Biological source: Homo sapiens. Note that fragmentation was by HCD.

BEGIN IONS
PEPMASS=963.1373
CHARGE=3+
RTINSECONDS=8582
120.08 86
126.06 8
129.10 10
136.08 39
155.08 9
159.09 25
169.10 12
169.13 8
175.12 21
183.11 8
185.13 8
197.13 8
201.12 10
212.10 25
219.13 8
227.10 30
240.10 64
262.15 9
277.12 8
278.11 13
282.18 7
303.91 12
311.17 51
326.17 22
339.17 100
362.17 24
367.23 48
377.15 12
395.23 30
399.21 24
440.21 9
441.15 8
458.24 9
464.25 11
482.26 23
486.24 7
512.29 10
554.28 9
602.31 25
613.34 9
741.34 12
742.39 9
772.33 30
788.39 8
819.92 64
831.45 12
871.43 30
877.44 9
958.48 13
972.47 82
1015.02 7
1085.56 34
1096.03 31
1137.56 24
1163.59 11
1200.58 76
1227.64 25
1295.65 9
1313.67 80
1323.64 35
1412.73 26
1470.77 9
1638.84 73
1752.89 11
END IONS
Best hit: (-17.03)-QQVFDNGSIYNPEVLDITEETLHSR
ID confidence: firm, 99%
Monoisotopic mass: 2886.3672 Da
Precursor error: +7.9 ppm
Intensity explained: 72%
Backbone bonds with an ion: 20 of 24
Protein match: Large ribosomal subunit protein uL10 (RPLP0, P05388)
Stretches of unproven order: Q1-Q2, D5-G7, P12-E13
Matched peaks:
- 120.08: immonium F
- 136.08: immonium Y
- 175.12: y1
- 183.11: SI-H2O internal
- 201.12: SI internal
- 212.10: a2
- 227.10: PE internal
- 240.10: b2
- 262.15: y2
- 278.11: YN internal
- 311.17: a3
- 326.17: PEV internal
- 339.17: b3
- 362.17: VFD internal
- 377.15: FDN internal
- 399.21: y3
- 440.21: NPEV internal
- 458.24: a4
- 486.24: b4
- 512.29: y4
- 554.28: PEVLD internal
- 613.34: y5
- 742.39: y6
- 772.33: b7
- 819.92: y14²⁺
- 871.43: y7
- 958.48: y16²⁺
- 972.47: y8
- 1015.02: y17²⁺
- 1085.56: y9
- 1200.58: y10
- 1295.65: y11-H2O
- 1313.67: y11
- 1412.73: y12
- 1638.84: y14
- 1752.89: y15